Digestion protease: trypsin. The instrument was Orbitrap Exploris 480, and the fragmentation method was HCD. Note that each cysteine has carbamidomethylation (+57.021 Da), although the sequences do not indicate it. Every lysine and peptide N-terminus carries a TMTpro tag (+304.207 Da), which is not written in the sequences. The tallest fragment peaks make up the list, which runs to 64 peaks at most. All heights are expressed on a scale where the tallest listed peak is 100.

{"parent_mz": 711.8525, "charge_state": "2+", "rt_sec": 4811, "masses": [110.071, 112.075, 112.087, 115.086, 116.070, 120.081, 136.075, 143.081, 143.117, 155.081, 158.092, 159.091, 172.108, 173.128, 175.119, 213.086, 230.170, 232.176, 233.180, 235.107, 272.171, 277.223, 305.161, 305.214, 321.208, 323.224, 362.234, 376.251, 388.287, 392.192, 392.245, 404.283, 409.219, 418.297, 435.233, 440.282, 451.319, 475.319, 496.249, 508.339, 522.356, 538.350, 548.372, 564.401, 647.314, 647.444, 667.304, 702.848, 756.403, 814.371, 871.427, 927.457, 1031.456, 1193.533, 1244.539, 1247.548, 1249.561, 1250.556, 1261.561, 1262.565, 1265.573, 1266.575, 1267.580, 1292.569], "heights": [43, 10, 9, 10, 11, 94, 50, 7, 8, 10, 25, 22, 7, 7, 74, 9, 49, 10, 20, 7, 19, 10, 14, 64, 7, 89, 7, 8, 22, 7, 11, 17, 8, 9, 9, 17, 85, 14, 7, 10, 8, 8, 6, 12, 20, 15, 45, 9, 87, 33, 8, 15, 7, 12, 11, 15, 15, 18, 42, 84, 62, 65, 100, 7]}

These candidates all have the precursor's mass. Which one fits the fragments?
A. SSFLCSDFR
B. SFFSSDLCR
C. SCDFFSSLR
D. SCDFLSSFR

Choose D, SCDFLSSFR. Number of matched b and y ions: 3 for A, 3 for B, 7 for C and 10 for D.

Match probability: 99%
Assignments:
* 175.119 = y1+
* 409.219 = y3+
* 496.249 = y4+
* 756.403 = y6+
* 871.427 = y7+
* 1031.456 = y8+
* 392.245 = b1+
* 667.304 = b3+
* 814.371 = b4+
* 927.457 = b5+
* 158.092 = y1-NH3+
* 305.161 = y2-NH3+
* 392.192 = y3-NH3+
* 702.848 = parent-H2O++
* 112.087 = imm(R-NH3)
* 120.081 = imm(F)
* 305.214 = intact tag